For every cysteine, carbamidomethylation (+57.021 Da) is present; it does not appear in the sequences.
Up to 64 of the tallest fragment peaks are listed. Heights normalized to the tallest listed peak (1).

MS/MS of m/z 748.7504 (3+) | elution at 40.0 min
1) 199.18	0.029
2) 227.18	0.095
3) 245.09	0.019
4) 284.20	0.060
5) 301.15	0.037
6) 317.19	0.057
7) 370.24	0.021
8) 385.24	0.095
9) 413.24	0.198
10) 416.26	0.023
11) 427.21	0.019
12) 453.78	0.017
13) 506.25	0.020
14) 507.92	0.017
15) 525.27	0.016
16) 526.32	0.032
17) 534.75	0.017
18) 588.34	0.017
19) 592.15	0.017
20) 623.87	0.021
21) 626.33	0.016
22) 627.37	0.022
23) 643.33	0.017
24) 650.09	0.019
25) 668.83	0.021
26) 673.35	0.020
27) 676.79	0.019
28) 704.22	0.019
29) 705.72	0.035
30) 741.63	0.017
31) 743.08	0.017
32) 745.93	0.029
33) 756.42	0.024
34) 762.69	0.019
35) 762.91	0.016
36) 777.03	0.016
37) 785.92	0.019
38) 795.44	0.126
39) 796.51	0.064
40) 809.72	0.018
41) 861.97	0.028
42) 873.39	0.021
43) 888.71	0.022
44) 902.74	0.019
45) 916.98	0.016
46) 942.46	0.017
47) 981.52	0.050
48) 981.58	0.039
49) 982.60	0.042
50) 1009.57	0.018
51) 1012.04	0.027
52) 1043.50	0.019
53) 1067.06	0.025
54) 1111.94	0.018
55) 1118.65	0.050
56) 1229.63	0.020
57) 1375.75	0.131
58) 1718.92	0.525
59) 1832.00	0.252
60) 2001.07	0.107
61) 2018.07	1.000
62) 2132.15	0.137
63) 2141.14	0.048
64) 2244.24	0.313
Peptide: LLGEIETLEAGHGQGPILVAAR - very strong
Mods: none
Elemental formula: C99H166N28O31
Mass error: +0.9 ppm
Intensity explained: 73%
Backbone bonds with an ion: 13 of 21
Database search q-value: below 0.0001
Neutral mass: 2243.229 Da
Stretches of unproven order: E9-A10, G13-Q14, G15-L18, A20-R22
Identified fragments: y3 = 317.19, y4 = 416.26, y8 = 796.51, y10 = 981.58, y11 = 1118.65, y12^2+ = 588.34, y14 = 1375.75, y16^2+ = 795.44, y17 = 1718.92, y18 = 1832.00, y20 = 2018.07, b2 = 227.18, b3 = 284.20, b4 = 413.24, b5 = 526.32, b7 = 756.42, a2 = 199.18, a4 = 385.24, precursor-NH3^3+ = 743.08, precursor = 2244.24

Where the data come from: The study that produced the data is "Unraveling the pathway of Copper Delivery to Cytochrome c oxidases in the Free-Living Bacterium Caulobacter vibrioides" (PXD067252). The sample originates from Caulobacter vibrioides NA1000. Recorded for this sample: strain: NA1000; material: whole cells. Digested with trypsin. Which instrument? timsTOF Pro.